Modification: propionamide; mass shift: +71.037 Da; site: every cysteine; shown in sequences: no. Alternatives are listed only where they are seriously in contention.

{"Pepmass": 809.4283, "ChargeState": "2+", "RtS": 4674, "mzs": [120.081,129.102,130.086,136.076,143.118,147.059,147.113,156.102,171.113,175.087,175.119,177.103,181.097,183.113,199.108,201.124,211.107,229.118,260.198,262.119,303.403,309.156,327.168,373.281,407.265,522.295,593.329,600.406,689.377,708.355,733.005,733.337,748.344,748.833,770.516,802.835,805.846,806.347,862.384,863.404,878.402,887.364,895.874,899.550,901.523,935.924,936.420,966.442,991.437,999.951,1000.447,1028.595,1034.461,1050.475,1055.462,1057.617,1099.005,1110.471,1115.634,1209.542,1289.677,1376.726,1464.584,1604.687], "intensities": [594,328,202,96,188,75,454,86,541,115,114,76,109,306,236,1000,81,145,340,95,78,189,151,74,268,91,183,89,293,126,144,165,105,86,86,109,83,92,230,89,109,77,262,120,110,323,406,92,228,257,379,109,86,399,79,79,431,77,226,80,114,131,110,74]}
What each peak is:
m/z 129.102: y1-18
m/z 130.086: y1-17
m/z 143.118: a2
m/z 147.113: y1
m/z 171.113: b2
m/z 260.198: y2
m/z 373.281: y3
m/z 600.406: y5
m/z 770.516: y7
m/z 899.550: y8
m/z 1000.447: b10-18
m/z 1028.595: y9
m/z 1115.634: y10
m/z 1289.677: y11
m/z 1376.726: y12
Candidate: AVASCSEEAVQVLLK
Probability correct: 99%
Alternatives: -
Mods: only the fixed ones; Calculated monoisotopic mass: 1616.8444 Da; Bonds covered: 11 of 14; Protein: Serine/threonine-protein phosphatase 6 regulatory ankyrin repeat subunit A (ANKRD28, O15084); Protein positions: 81-95; Species: Homo sapiens; Observed mass: 1616.842 Da; Residues the ladder does not order: A1-V2, A9-V10, Q11-V12

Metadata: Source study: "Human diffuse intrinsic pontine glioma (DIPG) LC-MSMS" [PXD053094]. The sample comes from Homo sapiens. Experimental condition: material: anti-Flag immunoprecipitate from whole-cell lysate; extract: Flag affinity pull-down, SDS-PAGE gel bands. The proteins had been digested by trypsin. Acquired on Q Exactive HF with HCD.